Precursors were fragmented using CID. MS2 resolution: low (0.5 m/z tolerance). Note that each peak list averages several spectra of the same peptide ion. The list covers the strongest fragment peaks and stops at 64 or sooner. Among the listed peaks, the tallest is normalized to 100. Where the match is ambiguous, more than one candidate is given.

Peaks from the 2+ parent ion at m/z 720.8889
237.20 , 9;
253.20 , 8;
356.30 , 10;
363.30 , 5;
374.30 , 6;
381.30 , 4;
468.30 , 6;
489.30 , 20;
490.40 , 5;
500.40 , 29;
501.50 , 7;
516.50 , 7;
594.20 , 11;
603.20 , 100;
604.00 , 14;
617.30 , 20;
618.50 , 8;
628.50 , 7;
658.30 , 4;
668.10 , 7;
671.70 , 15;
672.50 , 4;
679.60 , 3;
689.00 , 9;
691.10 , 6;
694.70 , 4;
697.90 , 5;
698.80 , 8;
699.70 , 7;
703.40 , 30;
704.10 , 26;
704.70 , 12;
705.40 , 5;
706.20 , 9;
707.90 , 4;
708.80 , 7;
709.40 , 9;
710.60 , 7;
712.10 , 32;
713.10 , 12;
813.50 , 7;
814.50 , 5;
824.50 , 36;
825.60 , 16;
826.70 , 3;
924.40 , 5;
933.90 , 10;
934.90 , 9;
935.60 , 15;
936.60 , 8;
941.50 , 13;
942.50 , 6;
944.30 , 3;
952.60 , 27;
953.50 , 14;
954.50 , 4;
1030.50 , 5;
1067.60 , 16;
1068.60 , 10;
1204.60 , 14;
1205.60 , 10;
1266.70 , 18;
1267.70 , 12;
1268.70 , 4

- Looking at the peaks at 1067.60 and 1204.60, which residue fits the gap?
  The match is histidine (H): gap 137.00, residue mass 137.06.

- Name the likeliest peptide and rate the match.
    VHHDQPVKPLDR, 0.99

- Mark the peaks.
  237.20 [b2+], 356.30 [b3-H2O+], 374.30 [b3+], 489.30 [b4+], 490.40 [b4+ isotope], 500.40 [y4+], 501.50 [y4+ isotope], 603.20 [y10++], 617.30 [b5+], 628.50 [y5+], 671.70 [y11++], 709.40 [y6-H2O+], 712.10 [precursor-H2O++], 813.50 [b7+], 824.50 [y7+], 825.60 [y7+ isotope], 924.40 [b8-NH3+], 935.60 [y8-NH3+], 936.60 [y8-NH3+ isotope], 941.50 [b8+], 942.50 [b8+ isotope], 952.60 [y8+], 953.50 [y8+ isotope], 1067.60 [y9+], 1068.60 [y9+ isotope], 1204.60 [y10+], 1205.60 [y10+ isotope], 1266.70 [b11+], 1267.70 [b11+ isotope]

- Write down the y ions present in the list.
  y4, y5, y7, y8, y9, y10 and y11.

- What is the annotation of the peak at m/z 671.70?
  The m/z 671.70 peak is y11++, meaning the last 11 residues (HHDQPVKPLDR), charge 2+.

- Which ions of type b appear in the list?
  b2, b3, b4, b5, b7, b8 and b11.